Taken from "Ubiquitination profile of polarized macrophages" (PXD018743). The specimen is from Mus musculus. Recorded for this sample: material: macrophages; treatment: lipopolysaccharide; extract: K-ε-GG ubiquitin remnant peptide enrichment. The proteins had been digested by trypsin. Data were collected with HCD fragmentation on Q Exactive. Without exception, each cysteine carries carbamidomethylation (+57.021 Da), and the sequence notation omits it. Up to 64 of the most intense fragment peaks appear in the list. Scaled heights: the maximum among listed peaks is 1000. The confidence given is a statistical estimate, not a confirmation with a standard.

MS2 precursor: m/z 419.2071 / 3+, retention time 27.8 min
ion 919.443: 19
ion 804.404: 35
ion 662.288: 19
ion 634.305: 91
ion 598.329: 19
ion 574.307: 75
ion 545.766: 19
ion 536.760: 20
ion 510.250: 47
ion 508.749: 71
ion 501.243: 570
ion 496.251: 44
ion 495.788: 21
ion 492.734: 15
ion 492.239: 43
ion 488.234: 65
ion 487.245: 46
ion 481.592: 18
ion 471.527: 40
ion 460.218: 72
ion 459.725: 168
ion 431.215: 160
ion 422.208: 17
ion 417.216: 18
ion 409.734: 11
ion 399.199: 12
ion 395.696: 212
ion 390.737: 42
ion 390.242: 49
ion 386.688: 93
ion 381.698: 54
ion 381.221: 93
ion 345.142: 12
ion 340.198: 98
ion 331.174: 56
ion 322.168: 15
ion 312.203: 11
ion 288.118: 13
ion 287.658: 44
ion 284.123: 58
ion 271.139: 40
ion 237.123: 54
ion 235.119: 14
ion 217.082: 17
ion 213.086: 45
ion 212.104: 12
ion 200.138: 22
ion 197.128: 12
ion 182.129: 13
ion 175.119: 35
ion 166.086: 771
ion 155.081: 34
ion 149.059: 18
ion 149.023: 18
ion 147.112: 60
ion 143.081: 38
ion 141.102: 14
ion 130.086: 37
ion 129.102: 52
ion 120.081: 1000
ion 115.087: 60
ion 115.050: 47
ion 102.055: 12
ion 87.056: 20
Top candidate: PK(+114.04)PHSEAGTAF - almost certain
PTMs: a diglycine remnant of ubiquitin on K2; Molecular formula: C55H82N16O18; Monoisotopic mass: 1254.5993 Da; Mass error: +0.1 ppm; Protein: Pyruvate kinase PKM (Pkm, P52480); Location: 2-12; Species: Mus musculus; Measured neutral mass: 1254.599 Da
Assignments:
ion 919.443: 19 (unassigned)
ion 804.404: 35 (unassigned)
ion 662.288: 19 (unassigned)
ion 634.305: 91 (unassigned)
ion 598.329: 19 (unassigned)
ion 574.307: 75 (b4)
ion 545.766: 19 (b10^2)
ion 536.760: 20 (b10-H2O^2)
ion 510.250: 47 (b9^2)
ion 508.749: 71 (unassigned)
ion 501.243: 570 (b9-H2O^2)
ion 496.251: 44 (unassigned)
ion 495.788: 21 (unassigned)
ion 492.734: 15 (unassigned)
ion 492.239: 43 (unassigned)
ion 488.234: 65 (unassigned)
ion 487.245: 46 (unassigned)
ion 481.592: 18 (unassigned)
ion 471.527: 40 (unassigned)
ion 460.218: 72 (unassigned)
ion 459.725: 168 (b8^2)
ion 431.215: 160 (b7^2)
ion 422.208: 17 (b7-H2O^2)
ion 417.216: 18 (unassigned)
ion 409.734: 11 (unassigned)
ion 399.199: 12 (unassigned)
ion 395.696: 212 (b6^2)
ion 390.737: 42 (unassigned)
ion 390.242: 49 (unassigned)
ion 386.688: 93 (b6-H2O^2)
ion 381.698: 54 (unassigned)
ion 381.221: 93 (unassigned)
ion 345.142: 12 (int. SEAG)
ion 340.198: 98 (b2)
ion 331.174: 56 (b5^2)
ion 322.168: 15 (b5-H2O^2)
ion 312.203: 11 (a2)
ion 288.118: 13 (int. SEA)
ion 287.658: 44 (b4^2)
ion 284.123: 58 (unassigned)
ion 271.139: 40 (unassigned)
ion 237.123: 54 (y2)
ion 235.119: 14 (int. PH)
ion 217.082: 17 (int. SE)
ion 213.086: 45 (unassigned)
ion 212.104: 12 (unassigned)
ion 200.138: 22 (unassigned)
ion 197.128: 12 (unassigned)
ion 182.129: 13 (unassigned)
ion 175.119: 35 (unassigned)
ion 166.086: 771 (y1)
ion 155.081: 34 (unassigned)
ion 149.059: 18 (unassigned)
ion 149.023: 18 (unassigned)
ion 147.112: 60 (unassigned)
ion 143.081: 38 (unassigned)
ion 141.102: 14 (unassigned)
ion 130.086: 37 (unassigned)
ion 129.102: 52 (unassigned)
ion 120.081: 1000 (imm(F))
ion 115.087: 60 (unassigned)
ion 115.050: 47 (unassigned)
ion 102.055: 12 (imm(E))
ion 87.056: 20 (unassigned)